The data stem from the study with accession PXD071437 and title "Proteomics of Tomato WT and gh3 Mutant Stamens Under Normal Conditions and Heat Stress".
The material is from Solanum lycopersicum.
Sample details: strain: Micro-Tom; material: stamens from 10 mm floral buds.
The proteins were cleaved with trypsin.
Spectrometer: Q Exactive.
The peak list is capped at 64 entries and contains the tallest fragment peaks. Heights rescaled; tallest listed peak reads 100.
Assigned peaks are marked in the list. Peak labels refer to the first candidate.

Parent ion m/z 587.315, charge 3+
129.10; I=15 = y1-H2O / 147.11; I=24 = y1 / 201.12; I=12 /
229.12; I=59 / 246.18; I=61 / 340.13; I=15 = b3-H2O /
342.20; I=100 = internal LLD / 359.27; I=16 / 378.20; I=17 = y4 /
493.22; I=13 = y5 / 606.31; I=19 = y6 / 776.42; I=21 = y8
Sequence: EPMFIPVAVGLLDSSGK (prob. 0.90)
Mods: none
Elemental formula: C80H130N18O24S
Monoisotopic mass: 1758.9226 Da
Matched intensity: 60%
Bonds covered: 5 of 16
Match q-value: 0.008
From protein: Peptidase M1 alanyl aminopeptidase C-terminal domain-containing protein (A0A3Q7HW79)
Measured neutral mass: 1758.923 Da